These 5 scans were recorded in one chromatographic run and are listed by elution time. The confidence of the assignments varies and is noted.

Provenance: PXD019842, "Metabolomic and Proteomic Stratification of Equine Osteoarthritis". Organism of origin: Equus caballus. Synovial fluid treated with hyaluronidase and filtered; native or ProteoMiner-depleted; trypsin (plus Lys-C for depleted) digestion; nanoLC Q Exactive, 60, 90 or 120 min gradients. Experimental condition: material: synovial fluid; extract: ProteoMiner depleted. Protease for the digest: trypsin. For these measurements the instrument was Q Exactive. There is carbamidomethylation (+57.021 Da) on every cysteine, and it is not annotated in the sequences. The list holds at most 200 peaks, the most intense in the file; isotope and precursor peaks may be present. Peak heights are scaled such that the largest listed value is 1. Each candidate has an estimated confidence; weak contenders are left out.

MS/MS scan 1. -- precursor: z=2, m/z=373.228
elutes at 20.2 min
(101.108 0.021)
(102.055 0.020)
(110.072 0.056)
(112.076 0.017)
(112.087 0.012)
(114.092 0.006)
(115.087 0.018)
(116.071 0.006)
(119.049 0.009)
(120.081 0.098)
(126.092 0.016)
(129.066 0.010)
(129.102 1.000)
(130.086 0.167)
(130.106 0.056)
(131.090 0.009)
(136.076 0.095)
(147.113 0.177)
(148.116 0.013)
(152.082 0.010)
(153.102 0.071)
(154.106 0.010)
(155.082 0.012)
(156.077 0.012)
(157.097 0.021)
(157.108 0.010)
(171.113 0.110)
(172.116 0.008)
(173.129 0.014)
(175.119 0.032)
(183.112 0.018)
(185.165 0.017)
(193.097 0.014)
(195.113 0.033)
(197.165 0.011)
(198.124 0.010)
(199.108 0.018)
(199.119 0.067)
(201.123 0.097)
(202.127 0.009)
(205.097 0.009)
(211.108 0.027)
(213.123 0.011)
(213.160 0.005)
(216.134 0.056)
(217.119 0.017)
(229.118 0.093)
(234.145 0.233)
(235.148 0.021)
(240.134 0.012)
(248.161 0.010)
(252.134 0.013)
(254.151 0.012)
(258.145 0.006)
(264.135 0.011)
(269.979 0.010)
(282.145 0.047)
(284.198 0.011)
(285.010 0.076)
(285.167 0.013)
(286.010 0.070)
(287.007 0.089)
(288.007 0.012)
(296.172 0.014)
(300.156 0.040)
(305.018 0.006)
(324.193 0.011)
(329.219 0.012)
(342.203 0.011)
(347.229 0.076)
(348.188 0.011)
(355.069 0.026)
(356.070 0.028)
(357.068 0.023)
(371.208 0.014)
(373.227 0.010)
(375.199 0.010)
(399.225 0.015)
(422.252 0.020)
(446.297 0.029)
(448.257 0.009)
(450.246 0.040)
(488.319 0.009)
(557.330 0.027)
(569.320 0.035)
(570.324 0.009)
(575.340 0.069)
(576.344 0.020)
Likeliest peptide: IGLDLSK (long shot, 30%); alternatively LGLDLSK (long shot, 30%); alternatively LGIDLSK (long shot, 30%)
The sequence fits with Ile and with Leu.
Ion assignments for the leading candidate: K immonium 101.11; y1-H2O 129.10; y1-NH3 130.09; y1-H2O 13C 130.11; y1-NH3 13C 131.09; y1 147.11; y1 13C 148.12; b2-H2O 153.10; b2-H2O 13C 154.11; b2 171.11; b2 13C 172.12; y2-H2O 216.13; y2-NH3 217.12; y2 234.15; y2 13C 235.15; b3 284.20; y3-H2O 329.22; LDL internal 342.20; y3 347.23; precursor^2+ 373.23; b4 399.23; y5-H2O 557.33; y5 575.34; y5 13C 576.34

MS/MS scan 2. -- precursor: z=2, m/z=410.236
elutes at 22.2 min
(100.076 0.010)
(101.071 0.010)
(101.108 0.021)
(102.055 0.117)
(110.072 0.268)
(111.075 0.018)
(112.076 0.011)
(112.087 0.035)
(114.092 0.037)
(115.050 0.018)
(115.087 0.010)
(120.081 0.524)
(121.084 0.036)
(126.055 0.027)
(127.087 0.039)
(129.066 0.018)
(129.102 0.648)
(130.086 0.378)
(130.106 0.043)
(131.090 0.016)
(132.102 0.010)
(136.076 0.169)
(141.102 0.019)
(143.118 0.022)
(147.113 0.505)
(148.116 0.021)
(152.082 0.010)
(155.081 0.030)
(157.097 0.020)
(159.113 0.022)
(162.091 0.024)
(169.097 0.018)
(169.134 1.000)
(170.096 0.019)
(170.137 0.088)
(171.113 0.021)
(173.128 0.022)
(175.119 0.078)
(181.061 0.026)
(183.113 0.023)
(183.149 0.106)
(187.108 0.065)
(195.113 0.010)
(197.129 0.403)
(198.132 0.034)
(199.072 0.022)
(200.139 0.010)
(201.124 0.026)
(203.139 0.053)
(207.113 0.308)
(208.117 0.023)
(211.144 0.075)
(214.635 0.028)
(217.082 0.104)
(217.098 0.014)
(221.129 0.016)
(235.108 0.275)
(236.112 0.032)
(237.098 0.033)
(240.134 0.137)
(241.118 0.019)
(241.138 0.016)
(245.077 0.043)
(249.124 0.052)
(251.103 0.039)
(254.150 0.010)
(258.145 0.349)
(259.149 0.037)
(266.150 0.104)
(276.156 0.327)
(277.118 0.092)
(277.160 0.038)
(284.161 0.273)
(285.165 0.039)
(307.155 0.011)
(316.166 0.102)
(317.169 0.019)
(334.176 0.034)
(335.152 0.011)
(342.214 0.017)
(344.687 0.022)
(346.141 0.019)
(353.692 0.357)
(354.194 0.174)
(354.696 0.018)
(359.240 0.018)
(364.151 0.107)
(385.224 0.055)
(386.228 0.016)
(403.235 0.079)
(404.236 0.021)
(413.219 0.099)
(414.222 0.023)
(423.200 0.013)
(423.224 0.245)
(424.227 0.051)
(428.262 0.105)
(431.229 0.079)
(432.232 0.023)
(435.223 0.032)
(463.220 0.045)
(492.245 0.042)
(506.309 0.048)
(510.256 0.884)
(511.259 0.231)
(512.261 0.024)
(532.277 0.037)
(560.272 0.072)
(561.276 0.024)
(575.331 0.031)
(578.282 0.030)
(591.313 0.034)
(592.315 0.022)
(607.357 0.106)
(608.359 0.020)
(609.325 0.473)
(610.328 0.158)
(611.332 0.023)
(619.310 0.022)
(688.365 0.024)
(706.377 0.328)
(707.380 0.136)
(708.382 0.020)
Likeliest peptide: IPVSFEK (near certain, 99%)
Theoretical neutral mass: 818.4538 Da
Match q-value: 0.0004
Ion assignments: K immonium 101.11; E immonium 102.06; F immonium 120.08; F immonium 13C 121.08; y1-H2O 129.10; y1-NH3 130.09; y1-H2O 13C 130.11; y1-NH3 13C 131.09; y1 147.11; y1 13C 148.12; VS-CO internal 159.11; VS-H2O internal 169.10; PV-CO internal 169.13; PV-CO internal 13C 170.14; a2 183.15; VS internal 187.11; PV internal 197.13; PV internal 13C 198.13; SF-CO internal 207.11; SF-CO internal 13C 208.12; b2 211.14; SF-H2O internal 217.10; SF internal 235.11; SF internal 13C 236.11; FE-CO internal 249.12; y2-H2O 258.15; y2-H2O 13C 259.15; PVS-H2O internal 266.15; y2 276.16; FE internal 277.12; y2 13C 277.16; PVS internal 284.16; PVS internal 13C 285.17; VSF-H2O internal 316.17; VSF-H2O internal 13C 317.17; VSF internal 334.18; y6-H2O^2+ 344.69; SFE-H2O internal 346.14; y6^2+ 353.69; y6^2+ 13C 354.19; y6^2+ 13C2 354.70; SFE internal 364.15; y3 423.22; y3 13C 424.23; PVSF internal 431.23; PVSF internal 13C 432.23; VSFE internal 463.22; y4-H2O 492.25; y4 510.26; y4 13C 511.26; y4 13C2 512.26; PVSFE internal 560.27; PVSFE internal 13C 561.28; y5-H2O 591.31; y5-H2O 13C 592.32; y5 609.33; y5 13C 610.33; y5 13C2 611.33; y6-H2O 688.37; y6 706.38; y6 13C 707.38; y6 13C2 708.38

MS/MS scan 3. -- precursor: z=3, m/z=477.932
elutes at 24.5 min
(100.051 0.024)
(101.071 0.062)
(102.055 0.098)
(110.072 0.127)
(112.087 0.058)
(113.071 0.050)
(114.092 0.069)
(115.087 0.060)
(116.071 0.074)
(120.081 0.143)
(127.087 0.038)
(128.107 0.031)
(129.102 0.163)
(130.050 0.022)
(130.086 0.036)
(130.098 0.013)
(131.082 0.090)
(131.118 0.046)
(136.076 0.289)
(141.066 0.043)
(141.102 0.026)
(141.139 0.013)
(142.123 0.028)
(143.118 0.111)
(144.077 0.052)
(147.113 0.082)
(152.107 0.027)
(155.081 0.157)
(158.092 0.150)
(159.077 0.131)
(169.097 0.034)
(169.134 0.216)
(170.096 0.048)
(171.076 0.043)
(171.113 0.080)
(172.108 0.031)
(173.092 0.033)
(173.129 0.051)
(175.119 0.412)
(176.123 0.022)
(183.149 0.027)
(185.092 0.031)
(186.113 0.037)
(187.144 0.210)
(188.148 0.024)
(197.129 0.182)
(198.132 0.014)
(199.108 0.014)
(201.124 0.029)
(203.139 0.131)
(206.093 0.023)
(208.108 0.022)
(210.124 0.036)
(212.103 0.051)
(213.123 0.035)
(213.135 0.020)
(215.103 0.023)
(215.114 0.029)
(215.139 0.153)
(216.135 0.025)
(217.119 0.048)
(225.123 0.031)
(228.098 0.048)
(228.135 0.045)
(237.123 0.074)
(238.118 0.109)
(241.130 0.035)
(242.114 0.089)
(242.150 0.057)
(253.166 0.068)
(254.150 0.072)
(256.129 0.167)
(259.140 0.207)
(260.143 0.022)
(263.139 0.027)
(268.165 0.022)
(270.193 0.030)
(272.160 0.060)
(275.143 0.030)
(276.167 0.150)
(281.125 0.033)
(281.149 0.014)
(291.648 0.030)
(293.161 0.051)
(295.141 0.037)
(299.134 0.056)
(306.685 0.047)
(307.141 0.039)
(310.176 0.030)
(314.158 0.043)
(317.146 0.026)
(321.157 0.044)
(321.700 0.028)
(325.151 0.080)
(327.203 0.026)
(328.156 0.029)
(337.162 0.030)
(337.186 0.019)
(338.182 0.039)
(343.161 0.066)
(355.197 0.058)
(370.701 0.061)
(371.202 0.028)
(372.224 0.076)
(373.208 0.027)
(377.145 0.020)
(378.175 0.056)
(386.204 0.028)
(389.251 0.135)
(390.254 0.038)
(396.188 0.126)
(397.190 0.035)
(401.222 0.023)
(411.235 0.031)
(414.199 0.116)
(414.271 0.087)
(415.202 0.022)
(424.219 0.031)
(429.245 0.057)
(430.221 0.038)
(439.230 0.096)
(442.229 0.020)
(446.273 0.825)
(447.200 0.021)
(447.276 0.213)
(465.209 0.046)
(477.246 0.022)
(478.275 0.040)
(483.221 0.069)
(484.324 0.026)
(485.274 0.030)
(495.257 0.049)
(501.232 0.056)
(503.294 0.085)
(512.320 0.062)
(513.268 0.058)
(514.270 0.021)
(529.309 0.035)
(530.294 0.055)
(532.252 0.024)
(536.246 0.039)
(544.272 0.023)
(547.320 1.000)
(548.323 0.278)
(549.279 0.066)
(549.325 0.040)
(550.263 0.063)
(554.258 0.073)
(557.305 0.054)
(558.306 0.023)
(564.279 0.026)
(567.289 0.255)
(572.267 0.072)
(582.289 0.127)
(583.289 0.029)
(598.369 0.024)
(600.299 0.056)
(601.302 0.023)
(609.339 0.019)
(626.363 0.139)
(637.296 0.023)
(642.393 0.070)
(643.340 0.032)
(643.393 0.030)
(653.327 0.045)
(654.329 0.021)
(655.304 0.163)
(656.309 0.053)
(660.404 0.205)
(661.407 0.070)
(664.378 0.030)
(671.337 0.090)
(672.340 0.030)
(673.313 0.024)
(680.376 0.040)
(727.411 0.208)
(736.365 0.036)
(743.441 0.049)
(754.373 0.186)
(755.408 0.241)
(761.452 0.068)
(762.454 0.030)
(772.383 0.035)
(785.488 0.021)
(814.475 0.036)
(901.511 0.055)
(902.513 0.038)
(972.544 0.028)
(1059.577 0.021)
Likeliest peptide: VPGTSASATLTGLTR (near certain, 99%)
Theoretical neutral mass: 1430.7729 Da
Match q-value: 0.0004
Ion assignments: R-NH3 immonium 112.09; PG-CO internal 127.09; GT-CO internal 131.08; GT-H2O internal 141.07; GL-CO internal 143.12; PG internal 155.08; y1-NH3 158.09; GT internal 159.08; a2 169.13; GL internal 171.11; AT internal 173.09; y1 175.12; y1 13C 176.12; TL-CO internal 187.14; TL-CO internal 13C 188.15; b2 197.13; b2 13C 198.13; TL internal 215.14; PGT-H2O internal 238.12; b3 254.15; PGT internal 256.13; y2-NH3 259.14; y2-NH3 13C 260.14; LTG internal 272.16; y2 276.17; GTSA internal 317.15; y6-H2O^2+ 321.70; a4 327.20; b4-H2O 337.19; PGTS internal 343.16; b4 355.20; y3-NH3 372.22; SATL internal 373.21; y3 389.25; y3 13C 390.25; PGTSA internal 414.20; PGTSA internal 13C 415.20; b5-H2O 424.22; y4-NH3 429.25; b5 442.23; y4 446.27; y4 13C 447.28; a6 485.27; b6-H2O 495.26; PGTSAS internal 501.23; b6 513.27; b6 13C 514.27; y5-H2O 529.31; y5-NH3 530.29; y5 547.32; y5 13C 548.32; y5 13C2 549.33; b7-H2O 582.29; b7-H2O 13C 583.29; b7 600.30; b7 13C 601.30; y6-H2O 642.39; a8 643.34; y6-H2O 13C 643.39; b8-H2O 653.33; b8-H2O 13C 654.33; y6 660.40; y6 13C 661.41; b8 671.34; b8 13C 672.34; y7-H2O 743.44; b9-H2O 754.37; y7 761.45; y7 13C 762.45; b9 772.38; y8-H2O 814.48; y9-H2O 901.51; y9-H2O 13C 902.51; y10-H2O 972.54; y11-H2O 1059.58

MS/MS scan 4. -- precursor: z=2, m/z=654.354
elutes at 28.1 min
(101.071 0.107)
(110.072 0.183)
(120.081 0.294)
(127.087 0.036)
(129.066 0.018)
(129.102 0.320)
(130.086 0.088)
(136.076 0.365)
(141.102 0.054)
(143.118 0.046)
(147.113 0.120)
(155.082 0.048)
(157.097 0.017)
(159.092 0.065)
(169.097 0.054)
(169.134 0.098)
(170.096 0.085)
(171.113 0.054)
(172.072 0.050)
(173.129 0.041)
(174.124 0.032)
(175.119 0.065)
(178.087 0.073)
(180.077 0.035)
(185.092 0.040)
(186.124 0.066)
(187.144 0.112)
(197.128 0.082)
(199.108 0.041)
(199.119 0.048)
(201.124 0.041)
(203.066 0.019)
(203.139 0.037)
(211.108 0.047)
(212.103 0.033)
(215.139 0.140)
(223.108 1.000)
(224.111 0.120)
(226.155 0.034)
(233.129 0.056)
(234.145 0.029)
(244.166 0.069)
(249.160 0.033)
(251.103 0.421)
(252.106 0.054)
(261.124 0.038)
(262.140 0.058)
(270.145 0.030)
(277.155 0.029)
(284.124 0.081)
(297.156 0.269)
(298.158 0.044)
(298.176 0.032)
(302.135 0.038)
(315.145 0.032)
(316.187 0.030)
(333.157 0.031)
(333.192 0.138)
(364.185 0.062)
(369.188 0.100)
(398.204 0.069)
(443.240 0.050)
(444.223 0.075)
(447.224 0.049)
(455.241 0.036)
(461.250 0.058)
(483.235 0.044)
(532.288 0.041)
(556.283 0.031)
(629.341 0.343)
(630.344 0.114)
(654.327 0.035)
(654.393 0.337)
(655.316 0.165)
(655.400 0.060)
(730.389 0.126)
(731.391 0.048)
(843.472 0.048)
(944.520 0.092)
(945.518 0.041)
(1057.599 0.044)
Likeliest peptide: no reliable match

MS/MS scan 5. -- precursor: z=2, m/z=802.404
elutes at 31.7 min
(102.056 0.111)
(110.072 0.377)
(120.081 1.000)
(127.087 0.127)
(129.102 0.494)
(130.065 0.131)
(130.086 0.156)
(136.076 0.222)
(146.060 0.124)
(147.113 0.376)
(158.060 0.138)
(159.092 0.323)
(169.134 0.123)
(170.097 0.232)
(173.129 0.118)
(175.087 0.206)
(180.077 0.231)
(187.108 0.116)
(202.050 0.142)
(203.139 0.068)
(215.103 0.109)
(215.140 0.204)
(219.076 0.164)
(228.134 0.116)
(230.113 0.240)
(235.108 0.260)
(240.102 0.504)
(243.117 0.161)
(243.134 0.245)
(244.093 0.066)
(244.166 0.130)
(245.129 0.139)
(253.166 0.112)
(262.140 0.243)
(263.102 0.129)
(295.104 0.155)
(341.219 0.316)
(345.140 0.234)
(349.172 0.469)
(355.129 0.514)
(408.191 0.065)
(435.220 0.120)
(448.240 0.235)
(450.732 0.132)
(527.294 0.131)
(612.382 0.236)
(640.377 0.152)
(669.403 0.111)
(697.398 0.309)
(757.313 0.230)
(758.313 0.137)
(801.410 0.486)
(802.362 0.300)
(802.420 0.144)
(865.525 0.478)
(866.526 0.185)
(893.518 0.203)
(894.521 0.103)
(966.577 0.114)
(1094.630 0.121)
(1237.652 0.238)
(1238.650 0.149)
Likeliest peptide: none found